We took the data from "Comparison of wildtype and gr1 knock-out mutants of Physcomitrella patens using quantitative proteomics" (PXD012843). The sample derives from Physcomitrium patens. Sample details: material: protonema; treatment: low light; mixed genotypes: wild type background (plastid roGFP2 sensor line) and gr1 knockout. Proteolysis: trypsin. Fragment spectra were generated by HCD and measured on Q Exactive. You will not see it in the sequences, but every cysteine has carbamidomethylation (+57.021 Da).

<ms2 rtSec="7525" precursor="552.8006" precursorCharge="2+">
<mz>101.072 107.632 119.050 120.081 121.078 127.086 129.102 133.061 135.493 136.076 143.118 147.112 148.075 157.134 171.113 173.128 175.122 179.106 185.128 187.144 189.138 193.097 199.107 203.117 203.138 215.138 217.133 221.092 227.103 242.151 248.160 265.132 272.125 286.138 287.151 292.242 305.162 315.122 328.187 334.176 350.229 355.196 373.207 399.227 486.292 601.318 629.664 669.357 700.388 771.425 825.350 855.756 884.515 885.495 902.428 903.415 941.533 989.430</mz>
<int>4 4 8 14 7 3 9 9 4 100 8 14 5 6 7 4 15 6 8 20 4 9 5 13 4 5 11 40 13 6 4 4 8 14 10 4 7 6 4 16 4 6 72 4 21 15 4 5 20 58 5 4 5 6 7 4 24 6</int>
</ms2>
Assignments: 147.112 y1 +K | 373.207 y3 +PE | 486.292 y4 +L | 601.318 y5 +D | 700.388 y6 +V | 771.425 y7 +A | 884.515 y8 +I | 941.533 y9 +G | 221.092 b2 +YG | 334.176 b3 +I | 129.102 y1-H2O | 355.196 y3-H2O | 193.097 a2 | 143.118 internal GI-CO | 157.134 internal IA-CO | 171.113 internal GI | 185.128 internal IA | 199.107 internal PE-CO | 227.103 internal PE | 242.151 internal GIA | 286.138 internal AVD | 328.187 internal VDL | 399.227 internal IAVD | 136.076 immonium Y
Best candidate: YGIAVDLPEK (0.99)
Formula: C51H81N11O16
Precursor mass error: +0.3 ppm
Share of listed intensity explained: 68%
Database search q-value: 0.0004